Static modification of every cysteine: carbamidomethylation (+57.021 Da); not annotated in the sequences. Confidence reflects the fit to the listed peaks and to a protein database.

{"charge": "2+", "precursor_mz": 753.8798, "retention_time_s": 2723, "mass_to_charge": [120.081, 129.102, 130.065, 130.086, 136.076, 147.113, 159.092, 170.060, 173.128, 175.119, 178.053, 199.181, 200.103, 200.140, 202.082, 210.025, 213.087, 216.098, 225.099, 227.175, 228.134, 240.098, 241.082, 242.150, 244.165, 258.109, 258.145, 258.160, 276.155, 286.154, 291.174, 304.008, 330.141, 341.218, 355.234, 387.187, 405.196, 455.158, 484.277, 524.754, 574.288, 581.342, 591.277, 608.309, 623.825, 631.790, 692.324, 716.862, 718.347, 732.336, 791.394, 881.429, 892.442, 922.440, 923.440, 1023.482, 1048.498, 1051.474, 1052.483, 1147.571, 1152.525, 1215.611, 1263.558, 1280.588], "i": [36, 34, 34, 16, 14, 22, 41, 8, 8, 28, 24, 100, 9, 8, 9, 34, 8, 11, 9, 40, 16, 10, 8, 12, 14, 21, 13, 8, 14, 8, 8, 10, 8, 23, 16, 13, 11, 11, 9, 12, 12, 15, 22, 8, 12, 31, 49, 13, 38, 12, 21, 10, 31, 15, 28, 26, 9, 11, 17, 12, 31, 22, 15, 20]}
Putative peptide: LIQEMTVTWEEK
Assignment confidence: 0.99
Modified residues: none
Formula: C67H107N15O22S
Monoisotopic mass: 1505.7436 Da
Precursor error: +1.0 ppm
Bond coverage: 10 of 11
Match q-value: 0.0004
Species: Homo sapiens
Precursor neutral mass: 1505.745 Da
Order not shown by the fragments: none
Fragment matches: 129.10 [y1-18]; 130.09 [y1-17]; 147.11 [y1]; 159.09 [immonium W]; 199.18 [a2]; 227.18 [b2]; 240.10 [int(QE-18)]; 242.15 [int(IQ)]; 258.11 [int(QE)]; 258.15 [y2-18]; 276.16 [y2]; 355.23 [b3]; 387.19 [y3-18]; 405.20 [y3]; 484.28 [b4]; 591.28 [y4]; 631.79 [y10-18(2+)]; 692.32 [y5]; 791.39 [y6]; 892.44 [y7]; 1023.48 [y8]; 1152.53 [y9]; 1263.56 [y10-17]; 1280.59 [y10]

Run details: The origin of the sample is Homo sapiens. Recorded for this sample: material: oocyte (single cell); time: metaphase II; treatment: in vivo maturation. Protease used: trypsin. MS/MS on Q Exactive HF, fragmentation by HCD.